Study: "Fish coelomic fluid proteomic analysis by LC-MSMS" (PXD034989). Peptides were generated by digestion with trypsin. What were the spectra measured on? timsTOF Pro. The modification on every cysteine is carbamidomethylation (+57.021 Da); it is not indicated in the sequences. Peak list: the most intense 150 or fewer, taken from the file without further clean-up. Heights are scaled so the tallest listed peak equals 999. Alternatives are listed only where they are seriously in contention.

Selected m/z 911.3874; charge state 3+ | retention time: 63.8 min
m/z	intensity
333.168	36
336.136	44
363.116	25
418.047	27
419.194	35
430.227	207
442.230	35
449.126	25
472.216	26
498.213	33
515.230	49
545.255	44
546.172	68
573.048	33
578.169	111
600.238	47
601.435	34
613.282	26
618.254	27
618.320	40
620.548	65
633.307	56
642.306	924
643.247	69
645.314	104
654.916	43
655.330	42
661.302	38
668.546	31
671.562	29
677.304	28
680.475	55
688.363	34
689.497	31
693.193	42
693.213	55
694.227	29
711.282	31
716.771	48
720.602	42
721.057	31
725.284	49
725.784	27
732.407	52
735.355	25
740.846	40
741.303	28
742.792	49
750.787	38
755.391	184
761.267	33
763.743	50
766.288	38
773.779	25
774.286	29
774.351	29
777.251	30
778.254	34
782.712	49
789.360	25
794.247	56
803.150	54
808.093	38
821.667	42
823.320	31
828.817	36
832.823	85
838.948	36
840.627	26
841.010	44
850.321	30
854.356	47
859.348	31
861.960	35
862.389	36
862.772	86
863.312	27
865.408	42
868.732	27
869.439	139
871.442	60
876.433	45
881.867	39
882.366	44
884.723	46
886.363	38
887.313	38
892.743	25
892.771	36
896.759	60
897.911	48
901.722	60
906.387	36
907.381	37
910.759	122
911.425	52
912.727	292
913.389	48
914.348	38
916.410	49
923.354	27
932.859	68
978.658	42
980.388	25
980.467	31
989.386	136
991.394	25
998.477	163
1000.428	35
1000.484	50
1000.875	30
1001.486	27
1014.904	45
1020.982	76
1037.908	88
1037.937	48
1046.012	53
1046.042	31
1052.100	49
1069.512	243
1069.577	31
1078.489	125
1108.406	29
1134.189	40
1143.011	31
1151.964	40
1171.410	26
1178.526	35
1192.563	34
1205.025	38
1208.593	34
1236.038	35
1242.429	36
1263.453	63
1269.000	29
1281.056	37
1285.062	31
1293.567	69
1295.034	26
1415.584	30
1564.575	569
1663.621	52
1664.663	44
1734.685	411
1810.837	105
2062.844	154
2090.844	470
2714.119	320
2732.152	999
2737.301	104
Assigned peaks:
430.227  y4+
545.255  y5+ +D
642.306  y6+ +P
755.391  y7+ +I
869.439  y8+ +N
998.477  y9+ +E
1069.512  y10+ +A
735.355  y13++ +WDV
1810.837  y16+ +PED
449.126  b4+
578.169  b5+ +E
693.213  b6+ +D
794.247  b7+ +T
1263.453  b11+
725.284  b12++ +W
1564.575  b13+ +D
1663.621  b14+ +V
1734.685  b15+ +A
989.386  b17++ +EN
2090.844  b18+ +I
1151.964  b20++ +PD
980.467  y9-H2O+
633.307  y12-H2O++
716.771  b12-NH3++
773.779  b13-H2O++
774.286  b13-NH3++
823.320  b14-H2O++
923.354  b16-H2O++
980.388  b17-H2O++
2062.844  a18+
2732.152  prec+
442.230  internal DTKP
472.216  internal WDVA
725.784  b12++ 13C
Assignment: M(ox)DDAEDTKPEDWDVAENIPDPDAK [0.99]
Mods: oxidation on M1
Chemical formula: C114H170N28O48S
Precursor error: -1.4 ppm
Matched intensity: 50%
Backbone bonds with an ion: 15 of 23
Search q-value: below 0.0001
Observed mass: 2731.140 Da